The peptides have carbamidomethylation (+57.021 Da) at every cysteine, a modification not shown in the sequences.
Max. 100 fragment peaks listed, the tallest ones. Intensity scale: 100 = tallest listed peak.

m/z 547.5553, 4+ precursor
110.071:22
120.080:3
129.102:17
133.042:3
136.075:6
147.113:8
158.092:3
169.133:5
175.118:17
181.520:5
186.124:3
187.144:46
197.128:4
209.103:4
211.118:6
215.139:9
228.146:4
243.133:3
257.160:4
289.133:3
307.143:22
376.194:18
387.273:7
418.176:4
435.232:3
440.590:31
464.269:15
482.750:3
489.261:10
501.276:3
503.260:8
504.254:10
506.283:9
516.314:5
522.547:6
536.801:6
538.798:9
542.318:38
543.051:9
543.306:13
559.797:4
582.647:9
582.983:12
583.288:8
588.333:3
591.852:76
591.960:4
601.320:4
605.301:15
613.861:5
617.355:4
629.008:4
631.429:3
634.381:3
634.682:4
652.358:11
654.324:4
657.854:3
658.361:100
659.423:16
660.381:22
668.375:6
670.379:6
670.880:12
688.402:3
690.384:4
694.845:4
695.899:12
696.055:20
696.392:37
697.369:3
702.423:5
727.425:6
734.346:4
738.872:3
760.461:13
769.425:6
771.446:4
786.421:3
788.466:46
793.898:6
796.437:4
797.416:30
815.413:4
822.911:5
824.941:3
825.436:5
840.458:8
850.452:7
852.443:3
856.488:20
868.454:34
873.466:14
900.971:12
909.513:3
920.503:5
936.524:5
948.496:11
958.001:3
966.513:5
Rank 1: TLARPEEAHVARPAATELVR
How sure: 0.99
PTMs: none; Calculated monoisotopic mass: 2186.1920 Da; Mass error: +0.0 ppm; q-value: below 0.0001; Protein match: Transmembrane protein (TGME49_311230, A0A125YPQ0); Position in protein: 4551-4570; Species: Toxoplasma gondii; Observed mass: 2186.192 Da; Stretches of unproven order: A11-R12, P13-A14, A15-T16, L18-V19
Matched peaks: y18+++ = 658.361; y11++ = 591.852; a2 = 187.144; y10++ = 542.318; y19+++ M+1 = 696.392; b8 = 868.454; y12+++ = 440.590; b7 = 797.416; y12++ = 660.381; immonium H = 110.071; y19+++ = 696.055; y8 = 856.488; y1 = 175.118; y13+++ = 464.269; y16++ = 873.466; precursor-H2O++++ M+1 = 543.306; y13++ = 695.899; y16+++ M+1 = 582.983; b17++ = 900.971; b2 = 215.139; precursor-H2O++++ = 543.051; y16+++ = 582.647; b9++ = 503.260; a8 = 840.458; y3 = 387.273; a7 = 769.425; b6 = 668.375; y15++ M+1 = 825.436; y4 = 516.314; y17+++ = 634.682; internal AR = 228.146; y2-NH3 = 257.160; internal AH = 209.103; b2-H2O = 197.128; y6 = 688.402; y1-NH3 = 158.092; y15++ = 824.941; b12-NH3++ = 657.854; internal EL = 243.133

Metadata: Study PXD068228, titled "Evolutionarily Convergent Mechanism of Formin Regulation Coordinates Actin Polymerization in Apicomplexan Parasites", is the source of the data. The sample was obtained from Toxoplasma gondii ME49. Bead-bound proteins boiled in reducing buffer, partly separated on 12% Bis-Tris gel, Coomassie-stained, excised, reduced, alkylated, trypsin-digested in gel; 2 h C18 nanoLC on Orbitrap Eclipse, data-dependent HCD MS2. Conditions of this sample: strain: ME49; extract: in-gel tryptic digest. Cleavage enzyme: trypsin. Note that the instrument was Orbitrap Eclipse.